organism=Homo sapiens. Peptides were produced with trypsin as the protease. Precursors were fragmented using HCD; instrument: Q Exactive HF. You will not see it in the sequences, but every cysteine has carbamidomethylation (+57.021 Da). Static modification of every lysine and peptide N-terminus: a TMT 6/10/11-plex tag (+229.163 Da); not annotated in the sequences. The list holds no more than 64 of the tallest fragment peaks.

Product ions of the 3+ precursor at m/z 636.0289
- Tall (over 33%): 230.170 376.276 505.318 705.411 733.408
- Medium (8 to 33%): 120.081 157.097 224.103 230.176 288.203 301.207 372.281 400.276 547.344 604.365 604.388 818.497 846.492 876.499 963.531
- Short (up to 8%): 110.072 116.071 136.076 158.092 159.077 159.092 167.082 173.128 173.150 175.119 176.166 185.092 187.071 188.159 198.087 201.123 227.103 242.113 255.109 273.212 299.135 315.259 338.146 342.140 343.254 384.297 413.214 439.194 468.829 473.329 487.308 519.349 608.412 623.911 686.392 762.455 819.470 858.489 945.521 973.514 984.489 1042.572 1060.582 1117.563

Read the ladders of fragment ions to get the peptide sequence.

The precursor sits at m/z 636.0289 with charge 3+, so the neutral mass is 1905.065 Da.

y fragments, read from the C-terminus, starting with one water and one proton (19.018):
y1 376.276: +357.258 = K(+229.16)
y2 505.318: +129.042 = E
y3 604.388: +99.070 = V
y5 762.455: +158.067 = tentatively A + S, or G + T, order unknown
y6 819.470: +57.015 = G
y7 876.499: +57.029 = G
y8 963.531: +87.032 = S
y9 1060.582: +97.051 = P
Step from the last y ion to MH+: 845.49 = a gap (residues unknown)

b-ion ladder, read starting at the N-terminus, from a single proton (1.007):
b1 301.207: +300.200 = A with the terminal +229.16
b2 400.276: +99.069 = V
b3 547.344: +147.068 = F
b4 604.365: +57.021 = G
b5 733.408: +129.043 = E
b6 846.492: +113.084 = L/I

Partial sequence: AVFGELPSGG<158.067>VEK. Read L as L or I.

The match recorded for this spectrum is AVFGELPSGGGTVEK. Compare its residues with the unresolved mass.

The gap of 158.067 is GT, calculated 158.069.
Its calculated mass is 1905.061 Da, and the precursor gives 1905.065.

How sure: very strong
Fragment assignments: 120.081 -> imm(F) | 157.097 -> internal PS-CO | 159.077 -> internal GT | 167.082 -> internal PS-H2O | 173.128 -> internal TV-CO | 185.092 -> internal PS | 187.071 -> internal GE | 201.123 -> internal TV | 224.103 -> internal PSG-H2O | 230.170 -> cleaved tag | 242.113 -> internal PSG | 273.212 -> a1 | 299.135 -> internal PSGG | 301.207 -> b1 | 372.281 -> a2 | 376.276 -> y1 | 400.276 -> b2 | 487.308 -> y2-H2O | 505.318 -> y2 | 519.349 -> a3 | 547.344 -> b3 | 604.365 -> b4 | 604.388 -> y3 | 705.411 -> a5 | 733.408 -> b5 | 762.455 -> y5 | 818.497 -> a6 | 819.470 -> y6 | 846.492 -> b6 | 858.489 -> y7-H2O | 876.499 -> y7 | 945.521 -> y8-H2O | 963.531 -> y8 | 1042.572 -> y9-H2O | 1060.582 -> y9